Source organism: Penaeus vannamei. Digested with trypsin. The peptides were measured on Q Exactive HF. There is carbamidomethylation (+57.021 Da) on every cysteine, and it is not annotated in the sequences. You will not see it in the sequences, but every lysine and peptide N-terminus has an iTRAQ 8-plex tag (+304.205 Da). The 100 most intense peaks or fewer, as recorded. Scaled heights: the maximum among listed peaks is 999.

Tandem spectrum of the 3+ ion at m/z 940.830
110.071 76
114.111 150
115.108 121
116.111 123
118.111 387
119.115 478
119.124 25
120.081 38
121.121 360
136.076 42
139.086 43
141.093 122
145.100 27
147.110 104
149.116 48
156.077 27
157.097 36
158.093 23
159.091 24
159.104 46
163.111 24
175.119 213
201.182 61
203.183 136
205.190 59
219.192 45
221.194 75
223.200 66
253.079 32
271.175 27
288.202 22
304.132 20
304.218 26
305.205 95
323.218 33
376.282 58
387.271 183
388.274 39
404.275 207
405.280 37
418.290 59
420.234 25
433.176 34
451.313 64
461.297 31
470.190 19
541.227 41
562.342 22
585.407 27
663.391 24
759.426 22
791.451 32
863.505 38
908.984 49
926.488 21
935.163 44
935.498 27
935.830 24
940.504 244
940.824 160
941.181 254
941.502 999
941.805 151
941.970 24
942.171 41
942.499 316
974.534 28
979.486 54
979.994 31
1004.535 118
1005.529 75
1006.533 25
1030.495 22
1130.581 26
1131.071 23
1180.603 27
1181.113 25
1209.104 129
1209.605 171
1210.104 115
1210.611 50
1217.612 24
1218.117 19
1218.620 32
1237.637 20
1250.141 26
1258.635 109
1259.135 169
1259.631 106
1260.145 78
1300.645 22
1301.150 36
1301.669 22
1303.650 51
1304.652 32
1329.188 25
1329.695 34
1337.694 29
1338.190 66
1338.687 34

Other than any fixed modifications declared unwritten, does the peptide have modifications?
Nope.

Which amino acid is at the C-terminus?
Arginine, written R.

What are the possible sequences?
VGTTVTPTGWGRPSDSASGISDVLR
P(correct): 99%

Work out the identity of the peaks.
114.111	tag reporter
115.108	tag reporter
116.111	tag reporter
118.111	tag reporter
119.115	tag reporter
121.121	tag reporter
158.093	y1-NH3+
159.091	imm W
175.119	y1+
271.175	y2-NH3+
288.202	y2+
376.282	a1+
387.271	y3+
388.274	y3+ M+1
404.275	b1+
405.280	b1+ M+1
461.297	b2+
562.342	b3+
663.391	b4+
759.426	y7+
863.505	b6+
908.984	b15++
935.163	precursor-NH3+++
935.498	precursor-NH3+++ M+1
935.830	precursor-NH3+++ M+2
940.824	precursor+++
979.486	y19++
979.994	y19++ M+1
1004.535	y10+
1180.603	y23++
1181.113	y23++ M+1
1209.104	y24++
1209.605	y24++ M+1
1210.104	y24++ M+2
1210.611	y24++ M+3
1217.612	b22++
1218.117	b22++ M+1
1218.620	b22++ M+2
1258.635	b23-NH3++
1259.135	b23-NH3++ M+1
1259.631	b23-NH3++ M+2
1303.650	y13+
1304.652	y13+ M+1

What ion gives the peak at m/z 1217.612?
The peak at m/z 1217.612 comes from b22++, that is, the first 22 residues (VGTTVTPTGWGRPSDSASGISD), charge 2+.

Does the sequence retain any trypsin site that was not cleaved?
There are none.